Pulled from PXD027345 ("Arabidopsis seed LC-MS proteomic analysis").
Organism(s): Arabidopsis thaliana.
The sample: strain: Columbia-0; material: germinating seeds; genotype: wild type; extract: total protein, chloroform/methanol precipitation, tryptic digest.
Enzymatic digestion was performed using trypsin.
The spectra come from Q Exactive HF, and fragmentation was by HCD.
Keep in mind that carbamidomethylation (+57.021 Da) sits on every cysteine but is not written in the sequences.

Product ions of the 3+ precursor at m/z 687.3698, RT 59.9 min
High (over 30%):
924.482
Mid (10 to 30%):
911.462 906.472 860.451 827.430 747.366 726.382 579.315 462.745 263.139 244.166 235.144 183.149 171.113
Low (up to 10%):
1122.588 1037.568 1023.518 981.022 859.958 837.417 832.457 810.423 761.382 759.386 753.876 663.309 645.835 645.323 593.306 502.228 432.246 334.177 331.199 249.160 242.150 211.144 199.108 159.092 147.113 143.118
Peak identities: 143.118 -> internal-GL-CO; 147.113 -> y1; 171.113 -> internal-GL; 183.149 -> internal-LP-CO; 199.108 -> internal-PT; 211.144 -> internal-LP; 235.144 -> a2; 244.166 -> y2; 263.139 -> b2; 331.199 -> y3; 334.177 -> internal-GLY; 432.246 -> y4; 462.745 -> y8^2+; 579.315 -> y5; 726.382 -> y6; 747.366 -> b7; 827.430 -> y7; 832.457 -> a8; 860.451 -> b8; 906.472 -> y8-H2O; 924.482 -> y8; 1023.518 -> b9; 1037.568 -> y9
Candidate: YVIEQGGLYLPTFFTSPK
Assignment confidence: highly likely, 90%
Modified residues: none | Molecular formula: C100H146N20O27 | Precursor mass error: +10.2 ppm | Explained intensity: 76% | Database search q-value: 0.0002 | Observed mass: 2059.088 Da | Residues the ladder does not order: Y1-V2, I3-G7